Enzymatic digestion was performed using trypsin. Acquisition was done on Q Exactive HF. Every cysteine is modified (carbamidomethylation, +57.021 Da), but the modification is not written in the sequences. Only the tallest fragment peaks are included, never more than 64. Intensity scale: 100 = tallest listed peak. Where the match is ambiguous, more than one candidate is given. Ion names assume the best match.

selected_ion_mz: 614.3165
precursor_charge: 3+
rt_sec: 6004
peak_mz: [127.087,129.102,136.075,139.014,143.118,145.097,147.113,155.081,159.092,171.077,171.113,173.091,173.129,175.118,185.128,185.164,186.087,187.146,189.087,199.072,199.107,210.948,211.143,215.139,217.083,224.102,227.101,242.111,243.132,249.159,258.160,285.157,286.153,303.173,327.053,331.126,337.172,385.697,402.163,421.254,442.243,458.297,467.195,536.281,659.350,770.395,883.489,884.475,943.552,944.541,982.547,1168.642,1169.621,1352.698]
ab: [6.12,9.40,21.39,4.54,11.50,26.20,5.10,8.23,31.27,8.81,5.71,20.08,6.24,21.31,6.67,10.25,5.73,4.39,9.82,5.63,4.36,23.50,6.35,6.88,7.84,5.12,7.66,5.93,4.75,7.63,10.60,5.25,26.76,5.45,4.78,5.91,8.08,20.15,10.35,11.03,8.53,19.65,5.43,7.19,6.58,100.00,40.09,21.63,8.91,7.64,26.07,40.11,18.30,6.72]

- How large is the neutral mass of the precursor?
  Taking the proton mass 1.00728 off the m/z and then multiplying by 3 gives 1839.928 Da.

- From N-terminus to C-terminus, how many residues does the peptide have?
  16 residues.

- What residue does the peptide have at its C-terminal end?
  Arginine, written R.

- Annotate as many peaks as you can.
  y1 +R = 175.118, y3 +FV = 421.254, y4 +D = 536.281, y5++ +H = 337.172, y6 +P = 770.395, y6++ = 385.697, y7 +L = 883.489, y7++ = 442.243, y8 +V = 982.547, y9 +W = 1168.642, b2 +AT = 173.091, b2-H2O = 155.081, b3-H2O = 242.111, a2 = 145.097, internal AV-CO = 143.118, internal TS-H2O = 171.077, internal AV = 171.113, internal NA = 186.087, internal TS = 189.087, internal SE-H2O = 199.072, internal LP = 211.143, internal SE = 217.083, internal VW-CO = 258.160, internal NAV = 285.157, internal VW = 286.153, internal SEN = 331.126, internal SENA = 402.163, immonium W = 159.092

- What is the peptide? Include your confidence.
  ATSENAVWVLPHDFVR
Estimated probability: 99%

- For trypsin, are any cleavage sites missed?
  None were missed.

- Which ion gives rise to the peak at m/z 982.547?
  m/z 982.547 is labelled y8, which refers to the last 8 residues (VLPHDFVR), charge 1+.